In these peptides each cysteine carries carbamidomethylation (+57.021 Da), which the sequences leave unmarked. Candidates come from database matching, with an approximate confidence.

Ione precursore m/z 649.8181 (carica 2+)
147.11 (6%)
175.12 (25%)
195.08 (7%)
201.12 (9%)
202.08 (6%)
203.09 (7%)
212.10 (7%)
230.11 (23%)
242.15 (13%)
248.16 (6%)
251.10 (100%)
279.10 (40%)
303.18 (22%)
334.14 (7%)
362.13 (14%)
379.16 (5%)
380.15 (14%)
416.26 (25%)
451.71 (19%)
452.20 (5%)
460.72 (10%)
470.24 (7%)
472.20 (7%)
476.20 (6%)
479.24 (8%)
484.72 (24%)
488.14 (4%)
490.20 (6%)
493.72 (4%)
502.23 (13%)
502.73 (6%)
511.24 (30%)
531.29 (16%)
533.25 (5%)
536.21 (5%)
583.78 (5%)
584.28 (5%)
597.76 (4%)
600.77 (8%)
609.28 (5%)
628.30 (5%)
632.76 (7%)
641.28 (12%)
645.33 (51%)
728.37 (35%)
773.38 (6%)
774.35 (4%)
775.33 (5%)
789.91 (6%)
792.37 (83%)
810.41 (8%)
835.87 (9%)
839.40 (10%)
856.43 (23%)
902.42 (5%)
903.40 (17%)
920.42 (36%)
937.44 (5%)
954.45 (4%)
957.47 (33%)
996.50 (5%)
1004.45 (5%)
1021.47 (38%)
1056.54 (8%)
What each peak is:
147.11  y(1) +K
810.41  y(7)
996.50  y(9) +SV
202.08  b(2) +SN
472.20  b(5)-NH3
Plausible peptides:
1. SNTSVNTM(ox)LTSK (fairly confident, 90%)
PTMs: oxidation on M8
Monoisotopic mass: 1297.6184 Da
Intensity explained: 3%
Bond coverage: 4 of 11
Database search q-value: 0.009
Organism: Bos taurus
Neutral mass: 1297.622 Da
Order not shown by the fragments: S1-N2, S4-V5, N6-S11
Further peaks fit a co-eluting peptide: DYTQM(ox)NDLQR, charge 2, m/z 650.29; its peaks: y(1) 175.12, b(2) 279.10, y(2) 303.18, b(3) 380.15, y(3) 416.26, y(4) 531.29, y(5) 645.33, y(6) 792.37, y(7) 920.42, y(8) 1021.47

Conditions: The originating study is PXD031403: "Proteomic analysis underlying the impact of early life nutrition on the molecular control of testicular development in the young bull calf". The sample was prepared from Bos taurus. Sample conditions: material: testes parenchyma. The digestion used trypsin. Measured on Q Exactive (HCD).